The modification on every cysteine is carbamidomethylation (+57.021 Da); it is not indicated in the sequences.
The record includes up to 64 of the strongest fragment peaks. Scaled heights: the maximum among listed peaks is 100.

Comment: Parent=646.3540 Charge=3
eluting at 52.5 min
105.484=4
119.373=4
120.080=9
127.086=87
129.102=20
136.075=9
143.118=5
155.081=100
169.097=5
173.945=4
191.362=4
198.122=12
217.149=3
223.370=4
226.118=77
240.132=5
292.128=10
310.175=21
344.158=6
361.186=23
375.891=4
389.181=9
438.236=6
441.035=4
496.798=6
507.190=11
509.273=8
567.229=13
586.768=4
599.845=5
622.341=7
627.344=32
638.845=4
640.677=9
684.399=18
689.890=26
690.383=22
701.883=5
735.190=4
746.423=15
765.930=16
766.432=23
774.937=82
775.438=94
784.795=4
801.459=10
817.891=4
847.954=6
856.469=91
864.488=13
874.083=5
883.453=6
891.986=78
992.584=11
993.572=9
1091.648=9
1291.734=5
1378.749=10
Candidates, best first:
* GPAYGLSAEVKNKLAQKY	0.99
Modifications: none
Theoretical neutral mass: 1936.0418 Da
Mass error: -0.8 ppm
Explained intensity: 81%
Bonds covered: 13 of 17
Protein match: Calponin-1 (CNN1, P51911)
Residues: 9-26
Organism: Homo sapiens
Observed mass: 1936.040 Da
Residues whose order the peaks leave open: A8-E9, N12-L14, K17-Y18
Labelled peaks:
127.086,a2
136.075,imm Y
155.081,b2
169.097,int. PA
198.122,a3
226.118,b3
292.128,int. AYG
310.175,y2
361.186,a4
389.181,b4
438.236,y3
496.798,y8++
509.273,y4
627.344,y17+++
640.677,prec-NH3+++
689.890,y12++
746.423,y13++
765.930,y14-H2O++
766.432,y14-NH3++
774.937,y14++
775.438,y14++ isotope
847.954,y15-NH3++
856.469,y15++
864.488,y7
891.986,y16++
992.584,y8
1091.648,y9
1291.734,y11
1378.749,y12

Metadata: Taxon: Homo sapiens. Fragmentation by HCD.